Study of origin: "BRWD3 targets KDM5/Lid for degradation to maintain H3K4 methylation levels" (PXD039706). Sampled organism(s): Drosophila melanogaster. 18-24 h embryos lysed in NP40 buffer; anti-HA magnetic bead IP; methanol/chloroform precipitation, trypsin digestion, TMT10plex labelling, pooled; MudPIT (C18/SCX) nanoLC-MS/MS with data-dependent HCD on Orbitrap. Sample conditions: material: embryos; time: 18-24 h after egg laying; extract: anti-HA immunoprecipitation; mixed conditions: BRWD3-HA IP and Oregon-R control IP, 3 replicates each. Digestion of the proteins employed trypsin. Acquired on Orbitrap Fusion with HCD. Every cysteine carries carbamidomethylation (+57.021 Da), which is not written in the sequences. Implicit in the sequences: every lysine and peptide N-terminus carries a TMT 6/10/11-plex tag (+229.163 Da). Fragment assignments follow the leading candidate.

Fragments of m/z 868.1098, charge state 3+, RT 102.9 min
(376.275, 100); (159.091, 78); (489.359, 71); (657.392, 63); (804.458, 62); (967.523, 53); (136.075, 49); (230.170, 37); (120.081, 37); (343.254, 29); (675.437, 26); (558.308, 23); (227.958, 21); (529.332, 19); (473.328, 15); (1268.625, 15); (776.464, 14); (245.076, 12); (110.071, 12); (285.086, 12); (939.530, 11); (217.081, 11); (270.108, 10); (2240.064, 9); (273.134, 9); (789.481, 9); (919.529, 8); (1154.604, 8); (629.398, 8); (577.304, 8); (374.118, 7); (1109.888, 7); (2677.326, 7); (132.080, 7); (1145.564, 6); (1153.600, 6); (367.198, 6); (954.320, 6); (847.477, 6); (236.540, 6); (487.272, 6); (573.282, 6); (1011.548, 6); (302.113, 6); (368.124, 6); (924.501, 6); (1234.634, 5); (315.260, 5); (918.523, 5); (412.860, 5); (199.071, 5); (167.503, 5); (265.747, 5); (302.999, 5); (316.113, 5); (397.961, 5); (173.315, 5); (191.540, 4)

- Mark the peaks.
  376.275 y1+, 489.359 y2+, 675.437 y3+, 789.481 y4+, 918.523 y5+, 343.254 b1+, 529.332 b2+, 657.392 b3+, 804.458 b4+, 967.523 b5+, 1153.600 b6+, 1268.625 b7+, 1145.564 y7-NH3+, 573.282 y7-NH3++, 315.260 a1+, 629.398 a3+, 776.464 a4+, 939.530 a5+, 199.071 internal DT-H2O, 217.081 internal DT, 245.076 internal DE, 302.113 internal WD, 316.113 internal ADE, 374.118 internal DEE, 120.081 immonium F, 136.075 immonium Y, 159.091 immonium W, 230.170 cleaved tag, 1154.604 b6+ 13C

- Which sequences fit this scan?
  LWQFYWDTADEENWIK
Confidence: highly likely
Alternative assignments: -

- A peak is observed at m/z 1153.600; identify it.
  m/z 1153.600, ion b6+, the first 6 residues (LWQFYW), charge 1+.

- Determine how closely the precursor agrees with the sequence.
  Theoretical m/z = 868.1055, thus error = +5.0 ppm.

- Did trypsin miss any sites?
  Missed cleavages: none.

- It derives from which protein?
  Spectrin beta chain (beta-Spec, Q00963), residues 637 to 652.